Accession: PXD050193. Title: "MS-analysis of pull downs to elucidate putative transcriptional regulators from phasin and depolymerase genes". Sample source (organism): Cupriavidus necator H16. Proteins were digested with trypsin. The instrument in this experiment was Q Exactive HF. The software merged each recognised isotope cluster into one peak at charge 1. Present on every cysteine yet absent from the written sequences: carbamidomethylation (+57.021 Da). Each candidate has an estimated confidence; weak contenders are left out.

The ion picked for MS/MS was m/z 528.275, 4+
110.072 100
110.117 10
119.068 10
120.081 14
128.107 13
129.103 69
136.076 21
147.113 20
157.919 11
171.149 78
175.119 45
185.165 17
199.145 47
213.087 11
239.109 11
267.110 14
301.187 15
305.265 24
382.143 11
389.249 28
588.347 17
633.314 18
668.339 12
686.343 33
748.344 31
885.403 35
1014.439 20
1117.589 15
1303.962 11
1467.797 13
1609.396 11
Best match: LGDKGNTLVVVEHDEDTIR
Confidence: 90%
Chemical formula: C89H148N26O33 | Theoretical neutral mass: 2109.0702 Da | Matched intensity: 59% | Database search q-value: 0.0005 | Taxon: Cupriavidus necator | Precursor neutral mass: 2109.071 Da | Residues the ladder does not order: L1-T7, L8-V11, E15-D16, T17-I18
Peak identities: 110.072 -> immonium H; 171.149 -> int. VV-CO; 199.145 -> int. VV; 175.119 -> y1; 885.403 -> y7; 686.343 -> b7; 748.344 -> y6; 389.249 -> y3; 1014.439 -> y8; 633.314 -> y5; 267.110 -> int. EH; 668.339 -> b7-H2O